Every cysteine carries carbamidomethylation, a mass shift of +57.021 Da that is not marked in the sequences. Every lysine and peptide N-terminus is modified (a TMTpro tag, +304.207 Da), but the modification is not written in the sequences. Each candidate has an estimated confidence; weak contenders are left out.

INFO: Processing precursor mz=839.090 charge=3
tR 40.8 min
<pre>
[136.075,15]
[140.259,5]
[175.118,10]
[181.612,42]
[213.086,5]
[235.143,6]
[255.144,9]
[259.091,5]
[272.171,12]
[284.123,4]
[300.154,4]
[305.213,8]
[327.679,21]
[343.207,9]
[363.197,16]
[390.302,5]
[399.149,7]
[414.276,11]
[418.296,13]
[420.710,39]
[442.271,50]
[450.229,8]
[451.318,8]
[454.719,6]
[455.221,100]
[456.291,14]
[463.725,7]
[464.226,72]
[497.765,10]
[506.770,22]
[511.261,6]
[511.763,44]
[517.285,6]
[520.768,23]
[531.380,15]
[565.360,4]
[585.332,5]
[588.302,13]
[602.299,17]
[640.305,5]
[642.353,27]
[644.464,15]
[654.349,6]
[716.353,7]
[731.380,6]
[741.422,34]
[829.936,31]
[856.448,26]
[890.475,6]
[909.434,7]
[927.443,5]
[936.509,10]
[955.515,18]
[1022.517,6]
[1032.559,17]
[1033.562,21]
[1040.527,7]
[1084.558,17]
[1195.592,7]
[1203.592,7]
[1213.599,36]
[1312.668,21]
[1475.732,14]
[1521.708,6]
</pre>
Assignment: HPDADSLYVEEVDVGEIAPR, probability 99%
Chemical formula: C104[13C]7H172N26[15N]2O38
Calculated monoisotopic mass: 2514.2563 Da
Explained intensity: 72%
Backbone bonds with an ion: 18 of 19
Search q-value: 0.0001
Identified fragments:
imm Y 136.075
y(1) 175.118
internal PD 213.086
y(2)-17 255.144
internal EE 259.091
y(2) 272.171
internal PDA 284.123
internal GEI 300.154
tag ion 305.213
b(3)(2+) 327.679
y(3) 343.207
b(4)(2+) 363.197
internal PDAD 399.149
a(1) 414.276
b(5)(2+) 420.710
b(1) 442.271
b(6)-18(2+) 455.221
y(4) 456.291
b(6)(2+) 464.226
b(7)-18(2+) 511.763
b(7)(2+) 520.768
y(5) 585.332
b(8)(2+) 602.299
y(6) 642.353
b(3) 654.349
b(10)(2+) 716.353
y(7) 741.422
y(8) 856.448
b(6)-18 909.434
b(6) 927.443
y(9) 955.515
b(7)-18 1022.517
b(7) 1040.527
y(10) 1084.558
y(11)-18 1195.592
b(8) 1203.592
y(11) 1213.599
y(12) 1312.668
y(13) 1475.732

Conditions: The biological material was derived from Homo sapiens. Urea lysis, reduction and alkylation, chloroform-methanol precipitation, LysC/trypsin digestion, TMT labelling, basic pH reversed-phase fractionation (96 concatenated to 24, 12 analysed), LC-MS/MS on Orbitrap Eclipse. Recorded for this sample: material: Merkel cell carcinoma cells. Digested with trypsin. Instrument used: Orbitrap Eclipse. Fragmentation used: HCD.